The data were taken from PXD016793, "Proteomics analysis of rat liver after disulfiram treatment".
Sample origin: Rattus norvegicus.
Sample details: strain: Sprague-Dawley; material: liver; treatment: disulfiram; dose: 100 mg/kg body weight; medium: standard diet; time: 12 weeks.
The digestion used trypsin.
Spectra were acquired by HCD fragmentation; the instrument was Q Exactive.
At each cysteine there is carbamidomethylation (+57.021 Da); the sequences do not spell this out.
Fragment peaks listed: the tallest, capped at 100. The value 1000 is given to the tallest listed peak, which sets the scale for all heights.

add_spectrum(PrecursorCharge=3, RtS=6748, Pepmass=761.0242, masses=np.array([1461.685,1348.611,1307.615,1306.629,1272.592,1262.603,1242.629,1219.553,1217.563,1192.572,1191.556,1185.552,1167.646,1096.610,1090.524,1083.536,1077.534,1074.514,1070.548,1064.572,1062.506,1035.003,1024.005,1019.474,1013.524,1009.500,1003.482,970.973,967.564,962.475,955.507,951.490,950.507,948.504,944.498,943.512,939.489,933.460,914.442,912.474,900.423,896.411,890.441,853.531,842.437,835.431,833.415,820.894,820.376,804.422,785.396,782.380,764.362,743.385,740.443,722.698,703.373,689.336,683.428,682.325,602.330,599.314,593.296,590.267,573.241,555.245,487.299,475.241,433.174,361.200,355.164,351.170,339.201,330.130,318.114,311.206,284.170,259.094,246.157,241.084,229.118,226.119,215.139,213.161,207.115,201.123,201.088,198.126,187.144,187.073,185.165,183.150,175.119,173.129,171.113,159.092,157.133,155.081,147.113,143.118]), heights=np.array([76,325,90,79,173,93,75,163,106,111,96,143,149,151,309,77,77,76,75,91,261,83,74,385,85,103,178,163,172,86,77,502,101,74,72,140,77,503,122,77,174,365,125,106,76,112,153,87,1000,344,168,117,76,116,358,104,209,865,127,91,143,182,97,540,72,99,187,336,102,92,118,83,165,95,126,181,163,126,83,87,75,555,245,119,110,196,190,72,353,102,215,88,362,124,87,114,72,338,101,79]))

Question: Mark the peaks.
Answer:
  175.119 y1+ +R
  361.200 y2+ +W
  475.241 y3+ +N
  590.267 y4+ +D
  689.336 y5+ +V
  820.376 y6+ +M
  933.460 y7+ +L
  1062.506 y8+ +E
  1191.556 y9+ +E
  1262.603 y10+ +A
  833.415 b7+
  890.441 b8+ +G
  1019.474 b9+ +E
  1090.524 b10+ +A
  1219.553 b11+ +E
  1348.611 b12+ +E
  1461.685 b13+ +L
  573.241 y4-NH3+
  339.201 b3-NH3+
  330.130 internal EAE
  159.092 immonium W

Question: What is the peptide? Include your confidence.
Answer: KLNFNSEGEAEELMVDNWR, 99%

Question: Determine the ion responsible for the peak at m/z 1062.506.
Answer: m/z 1062.506 is identified as y8+, representing the last 8 residues (ELMVDNWR), charge 1+.